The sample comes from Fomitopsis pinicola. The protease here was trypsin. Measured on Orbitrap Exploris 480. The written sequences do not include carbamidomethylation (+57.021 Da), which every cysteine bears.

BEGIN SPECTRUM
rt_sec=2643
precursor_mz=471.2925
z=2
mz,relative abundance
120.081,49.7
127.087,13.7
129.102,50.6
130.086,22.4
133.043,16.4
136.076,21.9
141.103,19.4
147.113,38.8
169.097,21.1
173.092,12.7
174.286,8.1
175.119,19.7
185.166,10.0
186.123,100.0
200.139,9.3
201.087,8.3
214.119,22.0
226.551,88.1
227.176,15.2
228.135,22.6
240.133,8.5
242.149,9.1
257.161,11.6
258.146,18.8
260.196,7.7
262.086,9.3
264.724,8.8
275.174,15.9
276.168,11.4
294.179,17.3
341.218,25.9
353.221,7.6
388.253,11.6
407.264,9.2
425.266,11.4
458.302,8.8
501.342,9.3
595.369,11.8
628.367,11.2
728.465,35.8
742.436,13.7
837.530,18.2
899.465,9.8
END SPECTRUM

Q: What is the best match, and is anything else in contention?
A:
* NVNLLLQK: high, 98%

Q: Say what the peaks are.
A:
129.102 → y1-H2O
130.086 → y1-NH3
147.113 → y1
186.123 → a2
214.119 → b2
257.161 → y2-H2O
258.146 → y2-NH3
275.174 → y2
341.218 → internal NLL
388.253 → y3
501.342 → y4
728.465 → y6

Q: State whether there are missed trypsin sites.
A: No, none.

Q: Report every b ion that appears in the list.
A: b2.

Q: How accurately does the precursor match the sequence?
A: The error is -0.1 ppm, given a calculated m/z of 471.2926.